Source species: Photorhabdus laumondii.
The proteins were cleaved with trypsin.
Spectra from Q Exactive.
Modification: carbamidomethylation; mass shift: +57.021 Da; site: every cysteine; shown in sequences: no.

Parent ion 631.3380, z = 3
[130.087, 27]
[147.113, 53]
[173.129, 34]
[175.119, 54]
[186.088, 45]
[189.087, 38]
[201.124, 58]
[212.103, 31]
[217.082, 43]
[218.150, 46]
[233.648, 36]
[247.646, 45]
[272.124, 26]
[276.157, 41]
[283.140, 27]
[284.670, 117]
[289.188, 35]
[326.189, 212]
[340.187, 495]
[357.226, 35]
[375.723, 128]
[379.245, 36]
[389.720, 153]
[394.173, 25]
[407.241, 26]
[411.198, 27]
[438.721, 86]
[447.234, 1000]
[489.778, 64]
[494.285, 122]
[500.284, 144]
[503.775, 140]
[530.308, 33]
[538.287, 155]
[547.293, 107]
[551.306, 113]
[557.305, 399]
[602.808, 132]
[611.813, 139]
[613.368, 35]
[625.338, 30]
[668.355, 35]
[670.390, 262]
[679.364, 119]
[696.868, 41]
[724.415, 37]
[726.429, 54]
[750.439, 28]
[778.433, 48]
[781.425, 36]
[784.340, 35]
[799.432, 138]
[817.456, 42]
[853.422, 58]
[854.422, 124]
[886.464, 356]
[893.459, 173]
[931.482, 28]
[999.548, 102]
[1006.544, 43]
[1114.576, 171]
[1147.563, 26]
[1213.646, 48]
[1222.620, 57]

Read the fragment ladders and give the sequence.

The 3+ precursor at m/z 631.3380 corresponds to a neutral mass of 1890.992 Da.

y ladder, read from the C-terminal end, beginning with water plus a proton (19.018):
y1 147.113: +128.095 = K
y2 218.150: +71.037 = A
y3 289.188: +71.038 = A
y5 500.284: +211.096 = a gap that may be N + P (this step gives no order)
y6 557.305: +57.021 = G
y7 670.390: +113.085 = L/I
y8 799.432: +129.042 = E
y9 886.464: +87.032 = S
y10 999.548: +113.084 = L/I
y11 1114.576: +115.028 = D
y12 1213.646: +99.070 = V
From the final y ion to the full peptide (MH+): 678.35 = a gap (residues unknown)

b fragments, read from the N-terminus, starting with one proton (1.007):
b? 357.226: +356.219 = a gap (residues unknown)
b? 494.285: +137.059 = H
b? 551.306: +57.021 = G
b? 679.364: +128.058 = Q
b? 778.433: +99.069 = V
b? 893.459: +115.026 = D
b? 1006.544: +113.085 = L/I
b? 1222.620: +216.076 = a gap that may be D + T, or E + S (this step gives no order)

Combined: [gap 356.219]HGQVDLSELG[gap 211.096]AAK. These steps give only the mass of each gap. Any L could be I.

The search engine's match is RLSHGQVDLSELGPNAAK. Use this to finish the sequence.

356.219: RLS, 356.217 by calculation
211.096: PN, 211.096 by calculation
Its calculated mass is 1890.991 Da, and the precursor gives 1890.992.

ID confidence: 99%
Peak annotations:
| m/z | ion |
|---|---|
| 147.11 | y(1) |
| 218.15 | y(2) |
| 289.19 | y(3) |
| 500.28 | y(5) |
| 557.31 | y(6) |
| 670.39 | y(7) |
| 799.43 | y(8) |
| 886.46 | y(9) |
| 999.55 | y(10) |
| 1114.58 | y(11) |
| 1213.65 | y(12) |
| 357.23 | b(3) |
| 494.29 | b(4) |
| 247.65 | b(4)^2+ |
| 551.31 | b(5) |
| 276.16 | b(5)^2+ |
| 679.36 | b(6) |
| 340.19 | b(6)^2+ |
| 778.43 | b(7) |
| 389.72 | b(7)^2+ |
| 893.46 | b(8) |
| 447.23 | b(8)^2+ |
| 1006.54 | b(9) |
| 503.78 | b(9)^2+ |
| 547.29 | b(10)^2+ |
| 1222.62 | b(11) |
| 611.81 | b(11)^2+ |
| 668.36 | b(12)^2+ |
| 696.87 | b(13)^2+ |
| 130.09 | y(1)-NH3 |
| 201.12 | y(2)-NH3 |
| 781.43 | y(8)-H2O |
| 438.72 | b(8)-NH3^2+ |
| 538.29 | b(10)-H2O^2+ |
| 602.81 | b(11)-H2O^2+ |
| 750.44 | a(7) |
| 625.34 | precursor-H2O^3+ |
| 186.09 | GQ internal |
| 189.09 | SE-CO internal |
| 212.10 | PN internal |
| 217.08 | SE internal |
| 283.14 | PNA internal |